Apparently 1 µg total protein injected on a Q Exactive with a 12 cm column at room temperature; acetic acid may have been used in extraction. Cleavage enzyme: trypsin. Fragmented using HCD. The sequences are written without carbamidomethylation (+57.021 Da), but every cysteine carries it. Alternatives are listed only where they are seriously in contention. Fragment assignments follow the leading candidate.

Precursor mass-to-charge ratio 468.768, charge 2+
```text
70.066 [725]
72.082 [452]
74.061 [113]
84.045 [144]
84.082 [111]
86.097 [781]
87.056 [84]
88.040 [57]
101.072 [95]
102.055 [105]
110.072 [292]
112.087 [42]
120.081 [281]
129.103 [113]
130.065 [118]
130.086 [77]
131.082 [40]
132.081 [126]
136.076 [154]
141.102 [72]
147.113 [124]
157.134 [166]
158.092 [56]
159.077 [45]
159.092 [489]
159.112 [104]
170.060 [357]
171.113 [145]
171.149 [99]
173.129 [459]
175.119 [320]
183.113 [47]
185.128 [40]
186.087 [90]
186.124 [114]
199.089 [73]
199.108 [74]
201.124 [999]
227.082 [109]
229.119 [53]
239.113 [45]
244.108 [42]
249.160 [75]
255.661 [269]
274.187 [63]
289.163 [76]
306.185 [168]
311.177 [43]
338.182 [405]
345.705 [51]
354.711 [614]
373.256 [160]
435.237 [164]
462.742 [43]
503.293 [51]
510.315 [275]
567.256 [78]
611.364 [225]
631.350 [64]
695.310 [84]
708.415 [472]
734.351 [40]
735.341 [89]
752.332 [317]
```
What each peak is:
  175.119 y1+
  274.187 y2+
  373.256 y3+
  510.315 y4+
  255.661 y4++
  611.364 y5+
  306.185 y5++
  708.415 y6+
  354.711 y6++
  229.119 b2+
  158.092 y1-NH3+
  345.705 y6-H2O++
  88.040 a1+
  201.124 a2+
  171.113 int. PT-CO
  199.108 int. PT
  239.113 int. TH
  338.182 int. THV
  435.237 int. PTHV
  70.066 immonium P
  72.082 immonium V
  74.061 immonium T
  86.097 immonium L/I
  110.072 immonium H
  112.087 immonium R-NH3
Peptide candidates:
* DLPTHVVR	very strong
Mods: none | Monoisotopic mass: 935.5189 Da | Backbone bonds with an ion: 6 of 7 | Neutral mass: 935.521 Da | Cleavage: one end was not made by the enzyme | Order not shown by the fragments: D1-L2